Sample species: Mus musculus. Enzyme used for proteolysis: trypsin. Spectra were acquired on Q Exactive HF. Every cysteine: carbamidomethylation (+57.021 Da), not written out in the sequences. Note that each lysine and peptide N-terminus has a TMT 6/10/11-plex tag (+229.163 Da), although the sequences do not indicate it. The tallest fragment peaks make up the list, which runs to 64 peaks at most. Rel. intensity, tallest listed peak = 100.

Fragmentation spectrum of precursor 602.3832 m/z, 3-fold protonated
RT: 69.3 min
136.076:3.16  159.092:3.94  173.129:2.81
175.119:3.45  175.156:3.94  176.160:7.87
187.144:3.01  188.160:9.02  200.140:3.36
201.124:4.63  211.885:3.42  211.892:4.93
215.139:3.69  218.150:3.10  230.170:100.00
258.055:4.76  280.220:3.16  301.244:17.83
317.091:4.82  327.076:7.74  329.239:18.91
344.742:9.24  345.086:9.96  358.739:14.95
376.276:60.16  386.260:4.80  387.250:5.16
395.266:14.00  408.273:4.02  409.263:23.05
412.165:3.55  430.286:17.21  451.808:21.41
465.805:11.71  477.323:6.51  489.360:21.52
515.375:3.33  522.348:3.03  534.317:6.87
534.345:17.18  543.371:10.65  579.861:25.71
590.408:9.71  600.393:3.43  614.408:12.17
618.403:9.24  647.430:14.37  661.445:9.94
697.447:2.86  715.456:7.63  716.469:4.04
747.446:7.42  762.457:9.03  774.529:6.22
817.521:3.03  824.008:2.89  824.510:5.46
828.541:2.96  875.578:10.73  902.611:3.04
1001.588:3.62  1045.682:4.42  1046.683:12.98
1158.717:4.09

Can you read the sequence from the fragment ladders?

The precursor is at m/z 602.3832, its charge is 3+, and its neutral mass is 1804.128 Da.

Starting from water plus a proton (19.018), the y series reads from the C-terminus:
y1 376.276: +357.258 = K(+229.16)
y2 477.323: +101.047 = T
y3 534.345: +57.022 = G
y4 647.430: +113.085 = L/I
y5 762.457: +115.027 = D
Delta mass, final y ion to intact peptide (MH+): 1042.68 = an unassigned stretch

Starting from a proton (1.007), the b series reads from the N-terminus:
b2 716.469: +715.462 = a gap that may be E + K(+229.16), after taking off the terminal +229.16 (this step gives no order)
b3 817.521: +101.052 = T
b 1158.717: +341.196 = an unassigned stretch

b 817.521 plus y 762.457 differs from the neutral mass plus two protons by 226.16 = tentatively L/I + L/I

So far the sequence reads <715.462>T<226.16>DLGTK, with masses in place of the unread parts. Each L may be isoleucine.

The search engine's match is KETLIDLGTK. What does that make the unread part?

The gap of 715.462 is [TMT6plex]-K[TMT6plex]E, calculated 715.463.
The gap of 226.16 is LI, calculated 226.168.
Whole peptide: calculated 1804.128 Da, measured 1804.128.

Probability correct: 99%
Ions assigned: {"230.170": "whole tag", "376.276": "y1", "579.861": "b6++", "409.263": "b3++", "534.345": "y3", "358.739": "b2++", "647.430": "y4", "465.805": "b4++", "762.457": "y5", "477.323": "y2", "1158.717": "b6", "716.469": "b2", "522.348": "b5++", "817.521": "b3"}